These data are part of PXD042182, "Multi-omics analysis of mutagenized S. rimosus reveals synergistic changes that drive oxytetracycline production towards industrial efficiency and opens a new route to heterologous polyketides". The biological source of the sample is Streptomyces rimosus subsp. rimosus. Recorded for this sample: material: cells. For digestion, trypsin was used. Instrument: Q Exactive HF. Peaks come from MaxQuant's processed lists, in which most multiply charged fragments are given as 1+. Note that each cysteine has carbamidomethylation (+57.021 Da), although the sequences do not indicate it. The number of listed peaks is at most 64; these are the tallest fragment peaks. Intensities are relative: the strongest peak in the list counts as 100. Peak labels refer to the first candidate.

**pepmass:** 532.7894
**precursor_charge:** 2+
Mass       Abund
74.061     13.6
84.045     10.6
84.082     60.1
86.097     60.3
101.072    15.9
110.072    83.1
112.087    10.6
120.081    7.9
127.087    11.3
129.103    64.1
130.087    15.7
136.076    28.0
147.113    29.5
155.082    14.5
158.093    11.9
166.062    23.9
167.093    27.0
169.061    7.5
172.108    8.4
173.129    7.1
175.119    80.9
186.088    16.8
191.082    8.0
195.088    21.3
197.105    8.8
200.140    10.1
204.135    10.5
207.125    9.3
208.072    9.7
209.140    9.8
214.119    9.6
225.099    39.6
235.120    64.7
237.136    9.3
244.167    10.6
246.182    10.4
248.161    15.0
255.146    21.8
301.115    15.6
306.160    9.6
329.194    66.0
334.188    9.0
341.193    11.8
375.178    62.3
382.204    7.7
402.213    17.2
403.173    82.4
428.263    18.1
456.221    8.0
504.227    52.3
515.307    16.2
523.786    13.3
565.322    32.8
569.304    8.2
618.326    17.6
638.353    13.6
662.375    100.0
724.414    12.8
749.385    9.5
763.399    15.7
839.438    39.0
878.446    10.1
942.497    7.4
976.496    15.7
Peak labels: [(74.06, "immonium T"), (84.05, "immonium Q-NH3"), (84.08, "immonium K-NH3"), (101.07, "a1"), (129.10, "y1-H2O"), (130.09, "y1-NH3"), (136.08, "immonium Y"), (147.11, "y1"), (172.11, "a2"), (248.16, "y2"), (523.79, "precursor-H2O++"), (638.35, "y6"), (749.39, "y7-NH3")]
Sequence: QAVQYAGVTK
Estimated probability: 0.50
Not ruled out: none